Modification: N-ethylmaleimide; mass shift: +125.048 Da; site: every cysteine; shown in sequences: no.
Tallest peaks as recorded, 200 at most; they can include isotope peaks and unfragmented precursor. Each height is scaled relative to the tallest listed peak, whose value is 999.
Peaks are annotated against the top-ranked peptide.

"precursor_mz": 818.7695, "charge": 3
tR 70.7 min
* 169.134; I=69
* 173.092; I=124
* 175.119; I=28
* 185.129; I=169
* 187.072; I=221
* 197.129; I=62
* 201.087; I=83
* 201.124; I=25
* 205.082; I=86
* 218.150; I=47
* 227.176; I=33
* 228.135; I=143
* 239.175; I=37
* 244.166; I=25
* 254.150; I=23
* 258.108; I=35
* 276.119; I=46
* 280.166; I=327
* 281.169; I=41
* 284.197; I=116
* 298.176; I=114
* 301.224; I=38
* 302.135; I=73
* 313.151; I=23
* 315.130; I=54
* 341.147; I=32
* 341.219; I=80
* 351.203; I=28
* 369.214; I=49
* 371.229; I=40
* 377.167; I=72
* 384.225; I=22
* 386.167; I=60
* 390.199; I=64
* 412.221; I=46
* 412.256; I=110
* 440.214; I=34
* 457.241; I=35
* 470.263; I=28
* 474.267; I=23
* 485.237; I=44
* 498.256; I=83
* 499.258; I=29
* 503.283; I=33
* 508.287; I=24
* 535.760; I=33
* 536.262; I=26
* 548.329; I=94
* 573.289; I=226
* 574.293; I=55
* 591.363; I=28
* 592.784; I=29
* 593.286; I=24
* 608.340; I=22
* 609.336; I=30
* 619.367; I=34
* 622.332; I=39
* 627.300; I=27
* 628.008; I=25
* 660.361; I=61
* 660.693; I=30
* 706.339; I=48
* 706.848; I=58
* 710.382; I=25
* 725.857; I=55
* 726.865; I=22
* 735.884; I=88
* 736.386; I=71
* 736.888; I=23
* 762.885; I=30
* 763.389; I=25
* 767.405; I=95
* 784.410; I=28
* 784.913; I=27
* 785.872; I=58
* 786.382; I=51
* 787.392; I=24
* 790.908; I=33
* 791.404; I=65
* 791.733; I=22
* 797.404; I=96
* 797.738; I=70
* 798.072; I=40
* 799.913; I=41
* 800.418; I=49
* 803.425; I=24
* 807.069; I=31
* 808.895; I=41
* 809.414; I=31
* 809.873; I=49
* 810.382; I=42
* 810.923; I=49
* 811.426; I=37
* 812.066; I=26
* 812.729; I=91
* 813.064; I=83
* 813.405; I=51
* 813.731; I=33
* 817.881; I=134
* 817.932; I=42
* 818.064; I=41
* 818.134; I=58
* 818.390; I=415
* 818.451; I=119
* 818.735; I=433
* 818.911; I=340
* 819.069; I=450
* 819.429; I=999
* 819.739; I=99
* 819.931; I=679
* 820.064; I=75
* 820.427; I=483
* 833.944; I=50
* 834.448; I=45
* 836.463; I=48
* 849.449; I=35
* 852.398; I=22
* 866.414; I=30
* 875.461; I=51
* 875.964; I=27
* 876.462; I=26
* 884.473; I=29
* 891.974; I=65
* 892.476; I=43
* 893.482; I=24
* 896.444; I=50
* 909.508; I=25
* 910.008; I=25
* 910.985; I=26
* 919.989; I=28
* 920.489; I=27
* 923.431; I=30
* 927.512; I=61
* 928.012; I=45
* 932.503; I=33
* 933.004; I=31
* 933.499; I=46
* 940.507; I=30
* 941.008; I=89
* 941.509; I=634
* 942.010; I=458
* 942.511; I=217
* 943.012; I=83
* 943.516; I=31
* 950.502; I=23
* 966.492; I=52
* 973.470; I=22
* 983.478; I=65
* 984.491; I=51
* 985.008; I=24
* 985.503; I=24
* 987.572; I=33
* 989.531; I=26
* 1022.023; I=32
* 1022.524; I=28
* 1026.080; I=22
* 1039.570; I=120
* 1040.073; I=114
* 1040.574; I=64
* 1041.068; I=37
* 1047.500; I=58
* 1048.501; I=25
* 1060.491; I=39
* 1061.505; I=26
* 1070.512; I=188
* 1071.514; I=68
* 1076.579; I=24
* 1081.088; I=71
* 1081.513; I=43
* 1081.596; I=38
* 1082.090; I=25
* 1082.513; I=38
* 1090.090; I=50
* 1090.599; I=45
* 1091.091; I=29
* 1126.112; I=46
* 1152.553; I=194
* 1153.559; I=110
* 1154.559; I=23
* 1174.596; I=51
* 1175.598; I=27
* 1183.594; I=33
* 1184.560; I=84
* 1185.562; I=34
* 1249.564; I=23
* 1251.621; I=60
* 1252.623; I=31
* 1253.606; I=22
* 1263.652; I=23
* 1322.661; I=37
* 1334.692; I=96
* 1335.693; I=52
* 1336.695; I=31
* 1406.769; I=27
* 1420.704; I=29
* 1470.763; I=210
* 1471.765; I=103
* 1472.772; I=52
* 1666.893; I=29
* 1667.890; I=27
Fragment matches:
- 185.129: b2
- 187.072: y2-18
- 205.082: y2
- 228.135: AGV internal
- 254.150: GVP internal
- 258.108: y3-18
- 276.119: y3
- 280.166: PVT-18 internal
- 281.169: PVT-18 internal+i
- 284.197: b3
- 298.176: PVT internal
- 302.135: TAE internal
- 313.151: PSAG internal
- 341.147: PQD internal
- 341.219: LVQ internal
- 369.214: PVTA internal
- 377.167: y4
- 412.221: PSAGV internal
- 412.256: b4
- 498.256: PVTAE internal
- 499.258: PVTAE internal+i
- 573.289: y6
- 574.293: y6+i
- 725.857: y15-17^2
- 800.418: y9
- 891.974: b17^2
- 892.476: b17^2+i
- 932.503: b18-18^2
- 933.004: b18-18^2+i
- 933.499: b18-18^2+2i
- 941.509: b18^2
- 942.010: b18^2+i
- 942.511: b18^2+2i
- 943.012: b18^2+3i
- 966.492: y11-18
- 987.572: b9
- 1022.023: y20^2
- 1022.524: y20^2+i
- 1039.570: b20^2
- 1040.073: b20^2+i
- 1040.574: b20^2+2i
- 1041.068: b20^2+3i
- 1081.088: b21-18^2
- 1081.596: b21-18^2+i
- 1082.090: b21-18^2+2i
- 1090.090: b21^2
- 1090.599: b21^2+i
- 1091.091: b21^2+2i
- 1263.652: b11
- 1334.692: b12
- 1335.693: b12+i
- 1336.695: b12+2i
Top candidate: ALVQPQDK(+8.01)VM(+15.99)EAK(+8.01)PSAGVPVTAEG (0.90)
Mods: a heavy SILAC label on K8, oxidation on M10 and a heavy SILAC label on K13
Matched intensity: 32%
Bonds covered: 12 of 23
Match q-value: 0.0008
Organism: Drosophila melanogaster
Observed mass: 2453.287 Da
Residues whose order the peaks leave open: A1-L2, P5-V9, M10-E11, K13-S15, A16-G17, P19-V20, E23-G24

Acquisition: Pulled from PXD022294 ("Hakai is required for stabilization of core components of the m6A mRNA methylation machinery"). Sample species: Drosophila melanogaster. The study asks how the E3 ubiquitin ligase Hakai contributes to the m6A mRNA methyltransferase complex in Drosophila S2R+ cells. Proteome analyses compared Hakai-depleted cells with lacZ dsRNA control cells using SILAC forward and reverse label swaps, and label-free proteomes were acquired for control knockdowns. Sample details: strain: S2R+; material: cells; silac mix: Hakai knockdown (heavy) vs lacZ control knockdown (light), forward. Proteins were digested with trypsin. How were the spectra acquired? On Q Exactive Plus, using HCD.